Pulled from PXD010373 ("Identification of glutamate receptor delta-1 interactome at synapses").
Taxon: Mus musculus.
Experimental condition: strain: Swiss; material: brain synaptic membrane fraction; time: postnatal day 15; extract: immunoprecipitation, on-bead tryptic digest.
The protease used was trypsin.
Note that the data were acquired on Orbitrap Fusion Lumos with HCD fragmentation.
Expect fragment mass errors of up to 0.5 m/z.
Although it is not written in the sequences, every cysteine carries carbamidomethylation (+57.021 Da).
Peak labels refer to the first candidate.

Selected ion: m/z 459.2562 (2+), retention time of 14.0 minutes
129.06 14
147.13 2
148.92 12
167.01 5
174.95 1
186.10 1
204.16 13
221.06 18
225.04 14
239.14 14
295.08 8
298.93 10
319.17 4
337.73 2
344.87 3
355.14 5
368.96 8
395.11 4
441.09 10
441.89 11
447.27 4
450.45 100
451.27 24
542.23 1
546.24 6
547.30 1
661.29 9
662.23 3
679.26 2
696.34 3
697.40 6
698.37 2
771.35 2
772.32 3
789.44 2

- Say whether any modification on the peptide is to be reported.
  No modifications to list.

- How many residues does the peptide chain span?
  It has 8 residues.

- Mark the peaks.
  450.45 precursor-H2O++
129.06 y1-H2O
239.14 b2-H2O
204.16 y2
661.29 y6
697.40 b6-NH3
546.24 y5
355.14 b3-NH3
319.17 y3
447.27 y4
696.34 b6-H2O
662.23 y6 13C
147.13 y1
698.37 b6-NH3 13C
771.35 b7
789.44 y7
186.10 y2-H2O
547.30 y5 13C

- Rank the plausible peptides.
  QKDVKDGK
Probability: 0.99

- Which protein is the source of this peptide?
  Small ribosomal subunit protein uS13 (Rps18, P62270), residues 87 to 94; it is shared, with other genes numbering 1.